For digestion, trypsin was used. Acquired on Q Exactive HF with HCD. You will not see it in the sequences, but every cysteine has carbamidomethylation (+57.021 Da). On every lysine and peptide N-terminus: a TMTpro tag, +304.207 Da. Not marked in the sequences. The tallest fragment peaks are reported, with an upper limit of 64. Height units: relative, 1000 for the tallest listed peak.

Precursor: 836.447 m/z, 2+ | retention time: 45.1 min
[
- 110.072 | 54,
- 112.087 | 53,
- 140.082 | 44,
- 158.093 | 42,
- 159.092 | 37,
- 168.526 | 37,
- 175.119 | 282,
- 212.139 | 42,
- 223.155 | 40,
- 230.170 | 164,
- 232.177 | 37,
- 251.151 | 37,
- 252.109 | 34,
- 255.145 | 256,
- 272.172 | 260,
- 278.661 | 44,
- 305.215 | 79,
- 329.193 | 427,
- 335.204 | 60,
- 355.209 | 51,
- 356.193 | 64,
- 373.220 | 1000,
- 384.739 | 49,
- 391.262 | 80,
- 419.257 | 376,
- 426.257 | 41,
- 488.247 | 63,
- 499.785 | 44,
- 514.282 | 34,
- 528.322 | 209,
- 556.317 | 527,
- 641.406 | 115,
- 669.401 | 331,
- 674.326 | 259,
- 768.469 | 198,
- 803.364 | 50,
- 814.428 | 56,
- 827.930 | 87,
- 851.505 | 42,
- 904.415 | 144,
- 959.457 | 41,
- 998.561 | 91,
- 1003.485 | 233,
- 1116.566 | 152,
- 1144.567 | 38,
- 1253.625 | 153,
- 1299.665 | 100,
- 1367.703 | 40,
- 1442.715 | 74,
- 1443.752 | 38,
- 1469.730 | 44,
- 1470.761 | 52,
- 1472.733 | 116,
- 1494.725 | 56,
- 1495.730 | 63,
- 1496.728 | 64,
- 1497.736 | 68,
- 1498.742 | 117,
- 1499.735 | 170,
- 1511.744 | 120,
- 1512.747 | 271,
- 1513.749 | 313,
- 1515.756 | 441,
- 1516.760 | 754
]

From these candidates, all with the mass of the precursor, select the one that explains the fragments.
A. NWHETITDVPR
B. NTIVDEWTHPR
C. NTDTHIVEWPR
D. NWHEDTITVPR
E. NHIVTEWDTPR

It is E, NHIVTEWDTPR.

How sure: 0.99
Peak annotations: 373.220 (y3), 556.317 (b2), 419.257 (b1), 669.401 (b3), 175.119 (y1), 272.172 (y2), 674.326 (y5), 255.145 (y2-NH3), 1003.485 (y8), 528.322 (a2), 768.469 (b4), 1253.625 (y10), 1116.566 (y9), 904.415 (y7), 641.406 (a3), 1299.665 (b8), 998.561 (b6), 827.930 (precursor-NH3(2+)), 391.262 (a1), 305.215 (whole tag), 356.193 (y3-NH3), 488.247 (y4), 110.072 (immonium H), 112.087 (immonium R-NH3), 355.209 (y3-H2O), 803.364 (y6), 499.785 (b6(2+)), 851.505 (b5-H2O), 158.093 (y1-NH3), 426.257 (b5-H2O(2+)), 223.155 (int(HI-CO)), 159.092 (immonium W), 251.151 (int(HI))